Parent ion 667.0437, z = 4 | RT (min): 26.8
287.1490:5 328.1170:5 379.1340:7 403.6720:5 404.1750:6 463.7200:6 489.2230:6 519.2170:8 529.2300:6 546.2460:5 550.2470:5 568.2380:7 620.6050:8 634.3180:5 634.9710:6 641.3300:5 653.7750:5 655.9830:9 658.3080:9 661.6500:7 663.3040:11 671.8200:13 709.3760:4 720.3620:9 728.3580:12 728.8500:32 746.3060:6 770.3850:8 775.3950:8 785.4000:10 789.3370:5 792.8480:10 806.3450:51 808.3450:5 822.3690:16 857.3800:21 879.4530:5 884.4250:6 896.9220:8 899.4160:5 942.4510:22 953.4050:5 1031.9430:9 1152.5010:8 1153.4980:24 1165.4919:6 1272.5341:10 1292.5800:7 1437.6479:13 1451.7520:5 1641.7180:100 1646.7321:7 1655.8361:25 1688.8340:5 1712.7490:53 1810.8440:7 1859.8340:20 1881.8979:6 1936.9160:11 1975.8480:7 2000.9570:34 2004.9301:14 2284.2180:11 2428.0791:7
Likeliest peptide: THPGGPGSDFAGFFHPDGPEYSSSSK - probable
Theoretical neutral mass: 2664.1517 Da | Error: -2.3 ppm | Explained intensity: 42% | Order taken from the database: T1-P3, G4-D9, F14-H15, P16-E20, Y21-K26
Fragment annotation: {"y15+": 1641.7180, "y16+": 1712.7490, "b9+": 806.3450, "y11+": 1153.4980, "y17+": 1859.8340, "y13+": 1437.6479, "y14++": 792.8480, "y12-H2O+": 1272.5341, "y6+": 658.3080, "y17+++": 620.6050, "y11-H2O++": 568.2380, "internal GFFH": 489.2230, "y23++": 1165.4919, "b9++": 403.6720, "b10+": 953.4050}

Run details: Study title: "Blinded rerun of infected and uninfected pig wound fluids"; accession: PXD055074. The material is from Sus scrofa domesticus. Sample conditions: material: wound fluid from dressing; time: 24 hours post infection (day 1); extract: endogenous peptides (30 kDa filtrate). The enzyme used for digestion was trypsin. MS instrument: timsTOF HT.